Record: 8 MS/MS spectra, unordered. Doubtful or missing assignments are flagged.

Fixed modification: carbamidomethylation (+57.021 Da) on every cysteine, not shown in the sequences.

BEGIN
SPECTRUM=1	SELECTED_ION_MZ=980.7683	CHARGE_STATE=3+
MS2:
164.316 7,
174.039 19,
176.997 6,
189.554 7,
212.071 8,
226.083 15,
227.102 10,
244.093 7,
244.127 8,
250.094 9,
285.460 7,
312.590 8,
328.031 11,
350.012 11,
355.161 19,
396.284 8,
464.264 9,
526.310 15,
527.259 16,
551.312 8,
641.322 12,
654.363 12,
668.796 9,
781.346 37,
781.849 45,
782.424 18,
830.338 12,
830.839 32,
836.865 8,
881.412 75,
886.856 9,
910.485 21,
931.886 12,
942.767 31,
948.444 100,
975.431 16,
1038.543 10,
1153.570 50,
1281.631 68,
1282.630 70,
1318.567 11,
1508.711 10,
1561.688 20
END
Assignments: none
ID: not identified
Measured neutral mass: 2939.283 Da

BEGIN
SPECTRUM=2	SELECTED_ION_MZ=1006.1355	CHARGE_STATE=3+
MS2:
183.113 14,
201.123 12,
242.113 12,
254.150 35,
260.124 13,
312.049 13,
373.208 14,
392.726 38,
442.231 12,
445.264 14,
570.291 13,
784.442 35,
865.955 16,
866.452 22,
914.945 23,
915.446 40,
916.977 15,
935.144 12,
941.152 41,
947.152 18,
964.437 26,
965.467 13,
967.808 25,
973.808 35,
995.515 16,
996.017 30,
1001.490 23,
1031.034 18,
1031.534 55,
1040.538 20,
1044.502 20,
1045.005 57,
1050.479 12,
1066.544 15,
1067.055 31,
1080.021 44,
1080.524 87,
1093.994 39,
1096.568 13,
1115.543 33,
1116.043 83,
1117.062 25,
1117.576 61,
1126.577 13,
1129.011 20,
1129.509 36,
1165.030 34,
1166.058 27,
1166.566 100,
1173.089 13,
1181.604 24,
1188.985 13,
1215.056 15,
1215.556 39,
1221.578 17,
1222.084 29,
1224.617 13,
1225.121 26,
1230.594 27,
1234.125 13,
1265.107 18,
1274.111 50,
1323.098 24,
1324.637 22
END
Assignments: none
ID: none found
Measured neutral mass: 3015.385 Da

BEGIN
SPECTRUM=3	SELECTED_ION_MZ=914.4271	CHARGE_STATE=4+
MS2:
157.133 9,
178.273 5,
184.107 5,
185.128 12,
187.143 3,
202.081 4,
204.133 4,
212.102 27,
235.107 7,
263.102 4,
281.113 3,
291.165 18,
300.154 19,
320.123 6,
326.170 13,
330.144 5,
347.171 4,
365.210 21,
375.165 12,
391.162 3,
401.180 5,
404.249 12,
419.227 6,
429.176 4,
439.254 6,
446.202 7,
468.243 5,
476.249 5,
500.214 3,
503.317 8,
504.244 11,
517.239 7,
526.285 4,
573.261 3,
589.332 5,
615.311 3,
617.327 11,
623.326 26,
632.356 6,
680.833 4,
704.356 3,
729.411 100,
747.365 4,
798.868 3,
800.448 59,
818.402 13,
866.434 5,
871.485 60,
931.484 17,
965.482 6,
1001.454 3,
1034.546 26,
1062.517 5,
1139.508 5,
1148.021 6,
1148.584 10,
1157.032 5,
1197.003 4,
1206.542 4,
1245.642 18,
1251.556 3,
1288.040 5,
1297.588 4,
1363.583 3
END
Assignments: y2+ = 204.133 | y3+ = 291.165 | y4+ = 404.249 | y5+ = 503.317 | y6+ = 632.356 | y7+ = 729.411 | y7++ = 365.210 | y8+ = 800.448 | y9+ = 871.485 | y10+ = 1034.546 | y11+ = 1148.584 | y12+ = 1245.642 | y12++ = 623.326 | b2+ = 185.128 | b3+ = 300.154 | b5+ = 504.244 | b6+ = 617.327 | b7+ = 704.356 | b8+ = 818.402 | b9+ = 931.484 | b10+ = 1062.517 | b22-NH3++ = 1197.003 | a2+ = 157.133 | a5+ = 476.249 | a6+ = 589.332 | PN-CO internal = 184.107 | SN internal = 202.081 | PN internal = 212.102 | YA internal = 235.107 | DF internal = 263.102 | DFG internal = 320.123 | PEV internal = 326.170 | PNY internal = 375.165 | ADFG internal = 391.162 | PEVI internal = 439.254 | SNIM internal = 446.202 | PNYAA internal = 517.239 | PEVIS internal = 526.285
ID: IADFGLSNIMTDGNFLKTSCGS[+79.9663]PNYAAPEVISGK, weak / IADFGLSNIMTDGNFLKTS[+79.9663]CGSPNYAAPEVISGK, very weak / IADFGLSNIMTDGNFLKT[+79.9663]SCGSPNYAAPEVISGK, very weak / IADFGLSNIMT[+79.9663]DGNFLKTSCGSPNYAAPEVISGK, very weak
Measured neutral mass: 3653.679 Da

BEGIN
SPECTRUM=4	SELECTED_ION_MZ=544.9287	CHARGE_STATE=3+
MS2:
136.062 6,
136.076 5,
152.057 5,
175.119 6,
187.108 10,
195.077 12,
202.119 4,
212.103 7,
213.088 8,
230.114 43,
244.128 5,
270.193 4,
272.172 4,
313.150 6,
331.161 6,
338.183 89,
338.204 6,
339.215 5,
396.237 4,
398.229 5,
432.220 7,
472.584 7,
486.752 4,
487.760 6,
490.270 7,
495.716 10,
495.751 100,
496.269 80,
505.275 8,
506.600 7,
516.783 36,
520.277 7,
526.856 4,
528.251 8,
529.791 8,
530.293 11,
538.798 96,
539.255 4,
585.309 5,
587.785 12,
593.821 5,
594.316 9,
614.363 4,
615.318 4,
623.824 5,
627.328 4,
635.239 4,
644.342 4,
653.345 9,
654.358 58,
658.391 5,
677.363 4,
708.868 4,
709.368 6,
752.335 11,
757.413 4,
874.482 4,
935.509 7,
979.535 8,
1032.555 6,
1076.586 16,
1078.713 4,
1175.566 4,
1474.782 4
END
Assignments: y1+ = 175.119 | y9++ = 539.255 | y10++ = 587.785 | b2+ = 230.114 | b3+ = 331.161 | b9++ = 495.751 | y4-H3PO4+ = 432.220 | y6-H3PO4+ = 658.391 | y7-H3PO4++ = 398.229 | y9-H3PO4+ = 979.535 | y9-H3PO4++ = 490.270 | y10-H3PO4+ = 1076.586 | y10-H3PO4++ = 538.798 | b2-H2O+ = 212.103 | b2-NH3+ = 213.088 | b3-H2O+ = 313.150 | b9-H2O++ = 486.752 | a2+ = 202.119 | SHL internal = 338.183
ID: TQTQPPSHLLS[+79.9663]TSR, moderate / TQTQPPSHLLSTS[+79.9663]R, very weak / TQTQPPSHLLST[+79.9663]SR, very weak
Measured neutral mass: 1631.764 Da

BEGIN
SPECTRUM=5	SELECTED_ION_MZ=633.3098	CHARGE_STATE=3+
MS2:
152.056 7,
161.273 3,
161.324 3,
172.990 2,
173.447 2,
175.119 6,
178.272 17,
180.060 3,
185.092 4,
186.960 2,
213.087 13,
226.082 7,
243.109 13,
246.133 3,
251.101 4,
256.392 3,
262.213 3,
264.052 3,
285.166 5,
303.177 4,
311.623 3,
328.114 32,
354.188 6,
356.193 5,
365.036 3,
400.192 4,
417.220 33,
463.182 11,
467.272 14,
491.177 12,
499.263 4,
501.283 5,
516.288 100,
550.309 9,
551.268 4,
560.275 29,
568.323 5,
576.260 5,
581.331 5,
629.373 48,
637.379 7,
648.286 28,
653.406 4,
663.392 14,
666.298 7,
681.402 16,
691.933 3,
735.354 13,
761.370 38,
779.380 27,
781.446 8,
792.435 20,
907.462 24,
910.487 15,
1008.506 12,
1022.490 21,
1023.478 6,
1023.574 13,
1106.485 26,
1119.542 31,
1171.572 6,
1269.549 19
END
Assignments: y1+ = 175.119 | y2+ = 303.177 | y3+ = 417.220 | y4+ = 516.288 | y5+ = 629.373 | y6+ = 792.435 | y7+ = 907.462 | y8+ = 1022.490 | y9+ = 1119.542 | y9++ = 560.275 | b2+ = 285.166 | b5+ = 666.298 | b6+ = 779.380 | b9+ = 1106.485 | b10+ = 1269.549 | y3-NH3+ = 400.192 | y4-NH3+ = 499.263 | y9-H2O++ = 551.268 | b3-H3PO4+ = 354.188 | b4-H3PO4+ = 467.272 | b5-H3PO4+ = 568.323 | b5-H2O+ = 648.286 | b6-H3PO4+ = 681.402 | b6-H2O+ = 761.370 | b9-H3PO4+ = 1008.506 | b10-H3PO4+ = 1171.572 | PD-CO internal = 185.092 | PD internal = 213.087 | NQ internal = 243.109 | PDD internal = 328.114 | PDDY internal = 491.177 | y8+ isotope = 1023.478
ID: RQS[+79.9663]ITLPDDYIVNQR, very strong
Elemental formula: C78H129N24O29P | Explained intensity: 77% | Measured neutral mass: 1896.908 Da

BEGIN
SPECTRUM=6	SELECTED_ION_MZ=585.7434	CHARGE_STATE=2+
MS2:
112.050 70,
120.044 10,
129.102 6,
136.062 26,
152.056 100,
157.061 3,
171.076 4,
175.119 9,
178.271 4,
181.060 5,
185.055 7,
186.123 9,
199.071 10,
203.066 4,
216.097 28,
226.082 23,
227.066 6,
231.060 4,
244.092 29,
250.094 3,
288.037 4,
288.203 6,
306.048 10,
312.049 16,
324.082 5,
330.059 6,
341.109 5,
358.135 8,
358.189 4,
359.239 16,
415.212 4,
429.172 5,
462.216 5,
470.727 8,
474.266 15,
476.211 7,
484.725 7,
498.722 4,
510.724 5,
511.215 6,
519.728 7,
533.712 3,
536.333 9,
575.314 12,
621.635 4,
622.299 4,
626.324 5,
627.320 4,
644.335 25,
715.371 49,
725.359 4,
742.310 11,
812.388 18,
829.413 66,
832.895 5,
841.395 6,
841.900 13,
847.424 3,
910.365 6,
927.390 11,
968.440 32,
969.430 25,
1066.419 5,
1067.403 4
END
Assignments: y1+ = 175.119 | y2+ = 288.203 | y3+ = 359.239 | y4+ = 474.266 | y5+ = 575.314 | y6+ = 742.310 | y8+ = 927.390 | b2+ = 244.092 | b3+ = 358.135 | b4+ = 429.172 | y6-H3PO4+ = 644.335 | y7-H3PO4+ = 715.371 | y7-H3PO4++ = 358.189 | y8-H3PO4+ = 829.413 | y8-NH3+ = 910.365 | y8-H3PO4++ = 415.212 | b2-H2O+ = 226.082 | b2-NH3+ = 227.066 | b3-NH3+ = 341.109 | a2+ = 216.097
ID: NENAS[+79.9663]TDALR, very strong
Elemental formula: C42H72N15O22P | Explained intensity: 40% | Measured neutral mass: 1169.472 Da

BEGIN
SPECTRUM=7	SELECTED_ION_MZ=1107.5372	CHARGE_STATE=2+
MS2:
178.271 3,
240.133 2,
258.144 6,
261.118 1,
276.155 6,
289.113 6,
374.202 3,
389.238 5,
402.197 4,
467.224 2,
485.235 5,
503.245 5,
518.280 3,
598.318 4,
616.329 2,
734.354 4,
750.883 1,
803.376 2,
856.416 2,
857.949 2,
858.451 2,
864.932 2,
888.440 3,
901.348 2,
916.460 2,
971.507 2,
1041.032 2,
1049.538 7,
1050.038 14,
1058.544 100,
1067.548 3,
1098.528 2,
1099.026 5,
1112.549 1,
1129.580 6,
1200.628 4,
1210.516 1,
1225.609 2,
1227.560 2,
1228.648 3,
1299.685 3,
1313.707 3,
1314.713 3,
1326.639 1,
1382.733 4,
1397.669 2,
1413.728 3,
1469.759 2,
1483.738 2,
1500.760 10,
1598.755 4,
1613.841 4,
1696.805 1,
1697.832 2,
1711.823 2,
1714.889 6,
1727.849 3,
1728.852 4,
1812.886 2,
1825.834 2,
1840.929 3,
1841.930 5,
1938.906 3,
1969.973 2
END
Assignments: y2+ = 276.155 | y3+ = 389.238 | y4+ = 518.280 | y6+ = 734.354 | y7+ = 901.348 | y10+ = 1227.560 | y11+ = 1326.639 | y12+ = 1397.669 | y15+ = 1711.823 | y15++ = 856.416 | y16+ = 1812.886 | b3+ = 289.113 | b4+ = 402.197 | b5+ = 503.245 | b6+ = 616.329 | b9+ = 888.440 | b12+ = 1200.628 | b13+ = 1313.707 | b17+ = 1825.834 | b18+ = 1938.906 | y2-H2O+ = 258.144 | y7-H3PO4+ = 803.376 | y8-H3PO4+ = 916.460 | y10-H3PO4+ = 1129.580 | y11-H3PO4+ = 1228.648 | y12-H3PO4+ = 1299.685 | y13-H3PO4+ = 1413.728 | y14-H3PO4+ = 1500.760 | y14-H3PO4++ = 750.883 | y15-H3PO4+ = 1613.841 | y16-H3PO4+ = 1714.889 | y16-H3PO4++ = 857.949 | y18-H3PO4++ = 971.507 | b5-H2O+ = 485.235 | b6-H2O+ = 598.318 | b14-H3PO4+ = 1382.733 | b15-H3PO4+ = 1469.759 | b17-H3PO4+ = 1727.849 | b18-H3PO4+ = 1840.929 | b19-H3PO4+ = 1969.973 | a3+ = 261.118 | a4+ = 374.202 | parent-H3PO4++ = 1058.544 | parent-H2O++ = 1098.528 | parent-NH3++ = 1099.026 | y16-H3PO4++ isotope = 858.451 | b13+ isotope = 1314.713 | b17-H3PO4+ isotope = 1728.852 | b18-H3PO4+ isotope = 1841.930
ID: SSNITISNAVGRLS[+79.9663]SEEIEK, strong
Elemental formula: C88H153N26O38P | Explained intensity: 85% | Measured neutral mass: 2213.060 Da

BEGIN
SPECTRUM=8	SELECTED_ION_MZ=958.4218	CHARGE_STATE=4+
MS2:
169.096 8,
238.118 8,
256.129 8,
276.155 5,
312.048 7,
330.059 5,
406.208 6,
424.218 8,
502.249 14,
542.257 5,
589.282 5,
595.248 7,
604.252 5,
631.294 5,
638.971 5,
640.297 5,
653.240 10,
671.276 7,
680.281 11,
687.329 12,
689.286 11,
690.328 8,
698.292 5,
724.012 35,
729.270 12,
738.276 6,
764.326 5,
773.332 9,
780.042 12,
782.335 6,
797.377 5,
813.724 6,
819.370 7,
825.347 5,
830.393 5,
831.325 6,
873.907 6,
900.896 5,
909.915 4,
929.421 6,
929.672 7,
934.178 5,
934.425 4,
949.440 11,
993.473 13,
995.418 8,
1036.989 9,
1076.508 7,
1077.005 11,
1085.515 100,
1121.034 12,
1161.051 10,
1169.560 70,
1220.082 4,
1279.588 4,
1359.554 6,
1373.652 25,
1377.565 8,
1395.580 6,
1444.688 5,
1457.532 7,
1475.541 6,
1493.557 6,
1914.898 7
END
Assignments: y2+ = 276.155 | y4+ = 502.249 | y5+ = 589.282 | y6+ = 690.328 | y7+ = 819.370 | y12+ = 1373.652 | y12++ = 687.329 | y13+ = 1444.688 | y15++ = 830.393 | y16++ = 873.907 | y18+ = 1914.898 | y18+++ = 638.971 | y19++ = 993.473 | y20++ = 1036.989 | y21++ = 1085.515 | y21+++ = 724.012 | y22++ = 1121.034 | y23++ = 1169.560 | y23+++ = 780.042 | y24++ = 1220.082 | y24+++ = 813.724 | b7+ = 825.347 | b11++ = 653.240 | b13+ = 1493.557 | b15++ = 831.325 | y18-NH3++ = 949.440 | y21-H2O++ = 1076.508 | y21-NH3++ = 1077.005 | y23-NH3++ = 1161.051 | b9-H3PO4+ = 995.418 | b11-H3PO4++ = 604.252 | b13-H3PO4+ = 1395.580 | b13-H2O+ = 1475.541 | b13-H3PO4++ = 698.292 | b13-H2O++ = 738.276 | b15-H3PO4++ = 782.335 | PA internal = 169.096 | APS-H2O internal = 238.118 | APS internal = 256.129 | PAPSA internal = 424.218 | PASTNA internal = 542.257
ID: ANKKS[+79.9663]SETS[+79.9663]PDSTPAPSAPASTNAPTNNKETSPEEK, weak / ANKKSS[+79.9663]ETS[+79.9663]PDSTPAPSAPASTNAPTNNKETSPEEK, very weak / ANKKSSET[+79.9663]S[+79.9663]PDSTPAPSAPASTNAPTNNKETSPEEK, very weak / ANKKS[+79.9663]SET[+79.9663]SPDSTPAPSAPASTNAPTNNKETSPEEK, very weak
Measured neutral mass: 3829.658 Da

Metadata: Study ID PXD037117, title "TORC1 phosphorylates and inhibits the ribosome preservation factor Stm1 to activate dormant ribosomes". The study covers Saccharomyces cerevisiae and Homo sapiens. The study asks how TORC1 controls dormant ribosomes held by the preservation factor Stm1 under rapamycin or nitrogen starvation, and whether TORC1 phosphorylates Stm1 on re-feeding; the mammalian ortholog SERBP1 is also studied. Instrument = Orbitrap Fusion Lumos.